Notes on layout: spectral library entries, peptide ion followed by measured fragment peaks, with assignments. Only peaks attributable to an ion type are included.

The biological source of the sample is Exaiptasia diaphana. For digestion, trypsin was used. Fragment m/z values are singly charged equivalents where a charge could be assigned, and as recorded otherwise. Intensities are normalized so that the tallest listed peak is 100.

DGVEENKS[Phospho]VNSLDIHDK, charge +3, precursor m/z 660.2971
110.0722 49 imm H
129.1029 100 y1-H2O
130.0871 17 y1-NH3
145.0614 8 a2
147.1135 18 y1
157.0980 4 GV internal
173.0565 25 b2
173.1291 5 SL-CO internal
201.1243 12 SL internal
229.1193 11 VE internal
231.0984 16 EE-CO internal
241.0828 6 EE-H2O internal
243.1463 23 NK internal
244.1300 28 a3
251.1513 7 IH internal
253.0945 22 HD internal
259.0934 7 EE internal
262.1400 26 y2
272.1247 25 b3
366.1794 12 DIH internal
381.1899 7 y3-H2O
399.2005 51 y3
481.2065 5 DIHD internal
512.2861 48 y4
595.2656 4 y10-H2O^2
627.3118 48 y5
740.3957 16 y6
805.4027 5 y14-H3PO4^2
827.4280 24 y7
841.3710 5 b8-H3PO4
941.4695 22 y8
1040.5305 7 y9
1109.5676 52 y10-H3PO4
P(correct): 99%

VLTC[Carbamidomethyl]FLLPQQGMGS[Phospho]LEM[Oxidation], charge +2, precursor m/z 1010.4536
120.0808 8 imm F
166.0537 10 y1
213.1598 3 b2
226.1189 5 PQ internal
262.0867 3 TC[Carbamidomethyl] internal
277.0849 9 y2-H2O
295.0961 6 y2
354.1767 3 PQQ internal
409.1530 3 TC[Carbamidomethyl]F internal
421.1895 10 C[Carbamidomethyl]FL internal
474.2378 2 b4
522.2402 11 LTC[Carbamidomethyl]F internal
534.2232 8 y5-H3PO4
534.2747 5 C[Carbamidomethyl]FLL internal
542.2380 2 PQQGM internal
593.3113 3 a5
621.3090 11 b5
706.3970 7 a6
716.3787 14 b6-H2O
722.2823 14 y7-H3PO4
734.3920 24 b6
820.2602 3 y7
829.4664 7 b7-H2O
847.4756 12 b7
1075.4543 100 y10-H3PO4
1155.4167 2 y10-H2O
1173.4323 34 y10
1188.5419 8 y11-H3PO4
P(correct): 99%